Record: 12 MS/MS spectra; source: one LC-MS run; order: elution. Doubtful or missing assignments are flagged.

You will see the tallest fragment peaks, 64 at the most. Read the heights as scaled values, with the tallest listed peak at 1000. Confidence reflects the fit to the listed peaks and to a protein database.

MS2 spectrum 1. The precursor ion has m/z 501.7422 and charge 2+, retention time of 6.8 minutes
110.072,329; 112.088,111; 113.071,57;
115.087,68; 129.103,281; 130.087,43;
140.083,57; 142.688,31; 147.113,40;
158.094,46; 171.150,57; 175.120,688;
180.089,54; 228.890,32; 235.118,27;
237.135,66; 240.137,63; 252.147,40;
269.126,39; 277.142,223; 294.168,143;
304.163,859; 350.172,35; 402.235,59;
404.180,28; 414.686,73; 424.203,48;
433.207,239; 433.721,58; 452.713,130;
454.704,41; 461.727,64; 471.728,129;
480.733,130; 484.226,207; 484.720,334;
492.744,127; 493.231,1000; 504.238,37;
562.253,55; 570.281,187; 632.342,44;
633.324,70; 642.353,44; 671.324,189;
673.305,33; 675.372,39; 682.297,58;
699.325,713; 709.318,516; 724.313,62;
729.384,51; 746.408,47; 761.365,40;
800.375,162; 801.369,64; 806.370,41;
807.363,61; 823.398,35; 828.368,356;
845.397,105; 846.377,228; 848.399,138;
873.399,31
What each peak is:
y1 +R 175.12
y2 +E 304.16
y3 +E 433.21
y4 +E 562.25
y5 +F 709.32
b2 +HR 294.17
b4 +FE 570.28
b5 +E 699.33
b6 +E 828.37
b6++ 414.69
y1-NH3 158.09
y6-NH3 848.40
b2-NH3 277.14
b5-NH3 682.30
a6 800.38
prec-H2O++ 492.74
prec-NH3++ 493.23
imm. H 110.07
imm. R-NH3 112.09
Ranked matches:
#1 HRFEEER [0.85]
#2 other [0.15]
Formula: C42H63N15O14; Cleavages seen: 5 of 6; Protein match: Uncharacterized protein (SAMN02745219_01185, A0A1M6EG76)

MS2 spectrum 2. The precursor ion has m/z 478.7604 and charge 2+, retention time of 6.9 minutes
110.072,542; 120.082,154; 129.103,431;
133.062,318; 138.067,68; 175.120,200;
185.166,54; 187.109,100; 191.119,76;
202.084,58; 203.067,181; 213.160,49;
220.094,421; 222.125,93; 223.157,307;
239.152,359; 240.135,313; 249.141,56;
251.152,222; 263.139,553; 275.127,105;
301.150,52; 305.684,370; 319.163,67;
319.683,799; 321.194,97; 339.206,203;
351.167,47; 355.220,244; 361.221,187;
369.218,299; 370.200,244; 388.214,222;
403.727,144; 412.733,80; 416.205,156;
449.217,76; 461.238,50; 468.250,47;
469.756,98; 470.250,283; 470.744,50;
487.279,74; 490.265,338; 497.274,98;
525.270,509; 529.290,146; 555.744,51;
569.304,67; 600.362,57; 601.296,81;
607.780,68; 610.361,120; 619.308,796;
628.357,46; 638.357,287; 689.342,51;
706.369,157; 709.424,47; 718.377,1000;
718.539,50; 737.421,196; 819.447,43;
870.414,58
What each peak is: none made
Ranked matches: no confident match

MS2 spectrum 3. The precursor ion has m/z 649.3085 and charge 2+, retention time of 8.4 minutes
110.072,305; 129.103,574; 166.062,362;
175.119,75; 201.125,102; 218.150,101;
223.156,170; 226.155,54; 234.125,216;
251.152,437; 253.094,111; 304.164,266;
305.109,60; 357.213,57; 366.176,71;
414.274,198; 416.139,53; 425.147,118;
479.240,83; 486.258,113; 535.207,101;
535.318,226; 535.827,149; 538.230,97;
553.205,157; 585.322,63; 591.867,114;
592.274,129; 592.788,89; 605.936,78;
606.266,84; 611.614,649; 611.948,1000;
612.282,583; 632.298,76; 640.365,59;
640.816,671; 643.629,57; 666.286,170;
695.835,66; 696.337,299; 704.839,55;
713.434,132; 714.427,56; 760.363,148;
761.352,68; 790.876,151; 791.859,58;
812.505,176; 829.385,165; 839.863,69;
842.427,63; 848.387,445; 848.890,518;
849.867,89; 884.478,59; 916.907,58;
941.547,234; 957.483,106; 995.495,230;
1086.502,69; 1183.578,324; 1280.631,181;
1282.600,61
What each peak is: none made
Ranked matches: unknown

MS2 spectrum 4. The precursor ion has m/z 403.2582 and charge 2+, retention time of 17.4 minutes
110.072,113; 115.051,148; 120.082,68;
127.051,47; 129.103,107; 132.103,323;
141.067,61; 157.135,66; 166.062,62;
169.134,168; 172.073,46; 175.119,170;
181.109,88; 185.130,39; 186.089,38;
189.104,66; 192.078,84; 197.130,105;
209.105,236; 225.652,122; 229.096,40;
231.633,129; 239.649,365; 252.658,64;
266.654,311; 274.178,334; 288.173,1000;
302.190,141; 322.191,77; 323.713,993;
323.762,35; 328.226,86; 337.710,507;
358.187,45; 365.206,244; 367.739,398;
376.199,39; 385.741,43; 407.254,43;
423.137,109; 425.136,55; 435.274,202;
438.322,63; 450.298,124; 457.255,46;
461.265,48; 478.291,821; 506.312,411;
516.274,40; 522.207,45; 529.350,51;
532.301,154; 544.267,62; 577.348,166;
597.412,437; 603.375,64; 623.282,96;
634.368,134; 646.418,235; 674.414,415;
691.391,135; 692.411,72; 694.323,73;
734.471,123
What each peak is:
y1 +R 175.12
y5 597.41
y6 +H 734.47
y6++ 367.74
b2 +AH 209.11
b3 +L 322.19
b4 +L 435.27
a2 181.11
imm. H 110.07
Ranked matches:
#1 AHLLVPR [0.55]
#2 other [0.45]

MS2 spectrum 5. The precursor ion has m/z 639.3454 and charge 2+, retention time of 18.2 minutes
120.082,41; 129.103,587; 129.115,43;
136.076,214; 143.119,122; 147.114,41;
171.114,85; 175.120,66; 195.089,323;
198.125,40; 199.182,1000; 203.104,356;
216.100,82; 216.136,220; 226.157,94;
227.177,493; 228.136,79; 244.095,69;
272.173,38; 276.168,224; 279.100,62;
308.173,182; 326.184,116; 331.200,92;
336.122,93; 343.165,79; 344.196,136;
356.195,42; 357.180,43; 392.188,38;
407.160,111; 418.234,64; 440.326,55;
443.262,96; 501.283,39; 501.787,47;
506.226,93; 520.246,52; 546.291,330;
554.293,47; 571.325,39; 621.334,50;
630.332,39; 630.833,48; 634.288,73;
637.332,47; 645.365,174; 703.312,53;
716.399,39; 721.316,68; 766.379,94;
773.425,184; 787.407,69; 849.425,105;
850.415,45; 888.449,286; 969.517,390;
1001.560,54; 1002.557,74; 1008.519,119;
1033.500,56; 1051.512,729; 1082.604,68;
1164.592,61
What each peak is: none made
Ranked matches: unidentified

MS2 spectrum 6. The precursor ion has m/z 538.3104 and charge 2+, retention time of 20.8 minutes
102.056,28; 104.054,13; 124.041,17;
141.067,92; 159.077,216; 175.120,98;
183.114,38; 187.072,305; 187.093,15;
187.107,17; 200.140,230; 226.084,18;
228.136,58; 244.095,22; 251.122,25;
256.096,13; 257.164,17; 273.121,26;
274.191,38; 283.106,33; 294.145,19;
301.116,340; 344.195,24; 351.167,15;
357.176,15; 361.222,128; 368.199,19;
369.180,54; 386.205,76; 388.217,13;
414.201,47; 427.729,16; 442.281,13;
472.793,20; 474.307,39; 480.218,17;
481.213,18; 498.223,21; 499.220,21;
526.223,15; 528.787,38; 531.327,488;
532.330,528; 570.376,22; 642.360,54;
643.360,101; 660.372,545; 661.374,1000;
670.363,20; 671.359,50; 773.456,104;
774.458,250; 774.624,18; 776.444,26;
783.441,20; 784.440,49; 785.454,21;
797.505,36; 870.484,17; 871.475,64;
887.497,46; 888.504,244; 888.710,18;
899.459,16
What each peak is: none made
Ranked matches: unassigned

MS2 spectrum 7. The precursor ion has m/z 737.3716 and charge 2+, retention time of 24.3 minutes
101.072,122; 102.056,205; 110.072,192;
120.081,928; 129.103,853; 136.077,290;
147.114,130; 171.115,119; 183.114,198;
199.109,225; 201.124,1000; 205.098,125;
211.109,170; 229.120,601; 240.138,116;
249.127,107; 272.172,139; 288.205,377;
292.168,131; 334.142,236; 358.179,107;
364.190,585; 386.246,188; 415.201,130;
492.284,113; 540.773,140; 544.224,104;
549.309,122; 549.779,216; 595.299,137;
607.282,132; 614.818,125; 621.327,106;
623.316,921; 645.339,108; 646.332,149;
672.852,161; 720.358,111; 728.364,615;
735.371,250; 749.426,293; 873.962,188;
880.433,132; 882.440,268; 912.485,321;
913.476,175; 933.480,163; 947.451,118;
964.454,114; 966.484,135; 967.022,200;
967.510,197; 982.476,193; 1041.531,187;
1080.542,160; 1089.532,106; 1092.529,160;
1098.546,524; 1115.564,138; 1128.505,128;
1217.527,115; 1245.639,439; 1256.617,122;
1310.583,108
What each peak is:
y3 +PTF 364.19
y4 +K 492.28
y5 +E 621.33
y6 +K 749.43
y7 +Y 912.49
y8 +E 1041.53
y9 +G 1098.55
y9++ 549.78
y10 +F 1245.64
y10++ 623.32
y11++ +V 672.85
b2 +EV 229.12
y2-H2O 249.13
y9-H2O 1080.54
y9-H2O++ 540.77
b2-H2O 211.11
b3-H2O 358.18
b4-H2O 415.20
b8-H2O 964.45
b9-H2O 1092.53
b10-H2O++ 595.30
a1 102.06
a2 201.12
prec-H2O++ 728.36
internal PT-CO 171.12
internal PT 199.11
internal FG 205.10
internal YK 292.17
internal FGE 334.14
internal YKEK 549.31
imm. F 120.08
imm. Y 136.08
Ranked matches:
#1 EVFGEYKEKPTF [0.99]
Formula: C70H100N14O21; Cleavages seen: 9 of 11; Protein match: Methylmalonyl-CoA mutase, N-terminal domain (SAMN02745219_00704, A0A1M6CJN3)

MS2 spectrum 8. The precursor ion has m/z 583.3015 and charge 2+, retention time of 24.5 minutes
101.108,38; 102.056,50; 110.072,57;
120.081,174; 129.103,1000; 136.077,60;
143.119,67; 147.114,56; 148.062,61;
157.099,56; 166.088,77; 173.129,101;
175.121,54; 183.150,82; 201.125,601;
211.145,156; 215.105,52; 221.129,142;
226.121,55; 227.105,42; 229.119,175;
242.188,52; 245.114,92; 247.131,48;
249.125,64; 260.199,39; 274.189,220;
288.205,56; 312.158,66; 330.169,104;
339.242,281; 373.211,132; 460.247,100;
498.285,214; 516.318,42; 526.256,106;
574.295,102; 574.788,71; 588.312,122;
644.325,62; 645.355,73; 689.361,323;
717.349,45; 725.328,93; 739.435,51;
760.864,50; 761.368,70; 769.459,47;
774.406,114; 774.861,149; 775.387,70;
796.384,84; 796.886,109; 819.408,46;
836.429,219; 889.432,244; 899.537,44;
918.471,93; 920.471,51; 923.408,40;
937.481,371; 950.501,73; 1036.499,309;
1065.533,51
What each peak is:
y1 +R 175.12
y2 +V 274.19
y5 +QAD 588.31
y6 +T 689.36
y7 +F 836.43
y8 +T 937.48
b2 +DI 229.12
b3 +T 330.17
y7-NH3 819.41
b3-H2O 312.16
a2 201.13
prec-H2O++ 574.30
prec-NH3++ 574.79
imm. F 120.08
Ranked matches:
#1 DITFTQADVR [0.98]
Formula: C50H80N14O18; Cleavages seen: 6 of 9; Protein match: Uncharacterized 2Fe-2 and 4Fe-4S clusters-containing protein, contains DUF4445 domain (SAMN02745219_02136, A0A1M6HWW1)

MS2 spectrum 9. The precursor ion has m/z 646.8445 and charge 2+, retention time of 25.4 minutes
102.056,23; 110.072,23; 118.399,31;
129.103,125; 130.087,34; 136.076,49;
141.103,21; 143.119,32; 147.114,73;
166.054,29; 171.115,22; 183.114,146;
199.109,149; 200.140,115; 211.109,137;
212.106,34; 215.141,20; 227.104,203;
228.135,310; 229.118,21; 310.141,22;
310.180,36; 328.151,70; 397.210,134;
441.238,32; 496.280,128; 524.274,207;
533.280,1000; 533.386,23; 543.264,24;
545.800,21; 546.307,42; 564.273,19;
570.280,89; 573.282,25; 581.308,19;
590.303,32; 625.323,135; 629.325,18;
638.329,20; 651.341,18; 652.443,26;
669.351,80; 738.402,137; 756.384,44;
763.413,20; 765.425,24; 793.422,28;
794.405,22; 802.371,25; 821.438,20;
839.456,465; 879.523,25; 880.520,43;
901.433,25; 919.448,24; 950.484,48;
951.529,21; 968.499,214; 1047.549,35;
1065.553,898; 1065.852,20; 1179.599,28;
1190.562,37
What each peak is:
y1 +K 147.11
y2 +Y 310.18
y3 +S 397.21
y4 +V 496.28
y5 +E 625.32
y6 +L 738.40
y7 +T 839.46
y8 +E 968.50
y9 +P 1065.55
y9++ 533.28
y10 +N 1179.60
y10++ 590.30
b2 +IN 228.14
y1-H2O 129.10
y1-NH3 130.09
y7-H2O 821.44
y8-H2O 950.48
y9-H2O 1047.55
y9-H2O++ 524.27
b2-NH3 211.11
b6-NH3 651.34
a2 200.14
prec-NH3++ 638.33
internal PE-CO 199.11
internal NP 212.11
internal TL 215.14
internal PE 227.10
internal EV 229.12
internal PET-H2O 310.14
internal PET 328.15
internal PETL 441.24
internal PETLE 570.28
internal PETLEV 669.35
imm. E 102.06
imm. Y 136.08
Ranked matches:
#1 INPETLEVSYK [0.99]
Formula: C58H93N13O20; Cleavages seen: 10 of 10; Protein match: Uncharacterized 2Fe-2 and 4Fe-4S clusters-containing protein, contains DUF4445 domain (SAMN02745219_02136, A0A1M6HWW1)

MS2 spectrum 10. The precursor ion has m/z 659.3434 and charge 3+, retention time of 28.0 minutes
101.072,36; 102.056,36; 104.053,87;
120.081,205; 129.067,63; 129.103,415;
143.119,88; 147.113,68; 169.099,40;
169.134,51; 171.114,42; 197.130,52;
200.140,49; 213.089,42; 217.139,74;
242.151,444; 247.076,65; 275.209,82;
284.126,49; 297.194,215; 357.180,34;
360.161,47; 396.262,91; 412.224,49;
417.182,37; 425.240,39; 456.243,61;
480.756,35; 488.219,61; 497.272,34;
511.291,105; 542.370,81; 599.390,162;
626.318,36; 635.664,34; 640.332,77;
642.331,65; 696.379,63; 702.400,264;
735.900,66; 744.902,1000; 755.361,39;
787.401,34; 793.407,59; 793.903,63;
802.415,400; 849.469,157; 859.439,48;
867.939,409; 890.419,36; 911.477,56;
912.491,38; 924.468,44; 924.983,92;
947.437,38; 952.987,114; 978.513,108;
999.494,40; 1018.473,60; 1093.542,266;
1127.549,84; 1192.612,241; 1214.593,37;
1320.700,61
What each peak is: none made
Ranked matches: unidentified

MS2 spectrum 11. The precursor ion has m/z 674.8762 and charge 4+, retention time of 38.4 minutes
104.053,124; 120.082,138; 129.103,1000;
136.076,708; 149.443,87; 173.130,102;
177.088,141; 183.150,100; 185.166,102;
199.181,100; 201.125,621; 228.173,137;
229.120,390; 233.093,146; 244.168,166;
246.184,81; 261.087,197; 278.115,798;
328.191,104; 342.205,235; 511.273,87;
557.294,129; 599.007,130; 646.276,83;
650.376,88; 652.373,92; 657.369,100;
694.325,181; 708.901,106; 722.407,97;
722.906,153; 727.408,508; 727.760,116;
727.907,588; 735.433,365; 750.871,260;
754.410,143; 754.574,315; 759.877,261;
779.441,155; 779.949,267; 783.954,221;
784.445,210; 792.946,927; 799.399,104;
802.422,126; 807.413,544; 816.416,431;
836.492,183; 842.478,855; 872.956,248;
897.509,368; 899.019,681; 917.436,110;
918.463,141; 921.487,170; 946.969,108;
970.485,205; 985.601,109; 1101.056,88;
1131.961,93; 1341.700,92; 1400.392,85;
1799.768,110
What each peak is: none made
Ranked matches: unidentified

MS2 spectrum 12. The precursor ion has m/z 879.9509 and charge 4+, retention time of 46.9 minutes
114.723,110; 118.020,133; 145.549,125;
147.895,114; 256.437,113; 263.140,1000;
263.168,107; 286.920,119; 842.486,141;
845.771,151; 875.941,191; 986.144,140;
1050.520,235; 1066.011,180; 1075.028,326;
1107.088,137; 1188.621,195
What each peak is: none made
Ranked matches: no confident match

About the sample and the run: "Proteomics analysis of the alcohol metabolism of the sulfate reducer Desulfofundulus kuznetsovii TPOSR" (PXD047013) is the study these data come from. The material is from Desulfofundulus sp. TPOSR. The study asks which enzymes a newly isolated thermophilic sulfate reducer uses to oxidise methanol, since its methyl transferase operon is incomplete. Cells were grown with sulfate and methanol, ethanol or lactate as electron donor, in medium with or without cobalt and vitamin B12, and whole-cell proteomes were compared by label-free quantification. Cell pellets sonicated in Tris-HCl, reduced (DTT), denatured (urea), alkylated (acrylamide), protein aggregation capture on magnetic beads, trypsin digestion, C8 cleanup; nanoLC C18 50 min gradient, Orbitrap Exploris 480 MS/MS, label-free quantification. Conditions of this sample: strain: TPOSR (DSM 110707); genome: GCF_011393055.1; material: cells; treatment: methanol (20 mM) as electron donor; time: mid-exponential phase. For digestion, trypsin was used. Instrument: Orbitrap Exploris 480, HCD.